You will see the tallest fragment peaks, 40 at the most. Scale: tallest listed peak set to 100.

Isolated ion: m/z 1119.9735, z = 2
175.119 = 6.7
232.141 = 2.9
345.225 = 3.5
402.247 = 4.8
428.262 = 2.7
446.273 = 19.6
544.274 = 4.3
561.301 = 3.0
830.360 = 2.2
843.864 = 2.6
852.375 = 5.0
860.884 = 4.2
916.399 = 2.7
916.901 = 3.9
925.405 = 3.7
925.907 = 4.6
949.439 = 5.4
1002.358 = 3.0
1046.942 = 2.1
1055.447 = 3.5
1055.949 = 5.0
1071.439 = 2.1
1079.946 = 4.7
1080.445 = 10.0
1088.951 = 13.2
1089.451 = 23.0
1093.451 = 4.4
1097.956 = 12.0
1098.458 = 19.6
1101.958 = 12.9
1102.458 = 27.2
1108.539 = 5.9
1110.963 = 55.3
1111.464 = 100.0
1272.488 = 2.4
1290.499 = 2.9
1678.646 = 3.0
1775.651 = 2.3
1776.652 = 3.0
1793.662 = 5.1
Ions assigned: nothing assigned
Peptide: unassigned

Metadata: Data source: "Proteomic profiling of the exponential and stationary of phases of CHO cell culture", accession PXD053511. Species of origin: Cricetulus griseus. Sample details: strain: CHO-K1GS (non-antibody producing); material: cell pellet; medium: CD FortiCHO with 4 mM L-glutamine; treatment: cycloheximide before harvest; dose: 100 µg/ml for 5 min; time: 96 h (exponential phase). Cleaved with trypsin. Recorded with HCD fragmentation (instrument: Orbitrap Eclipse).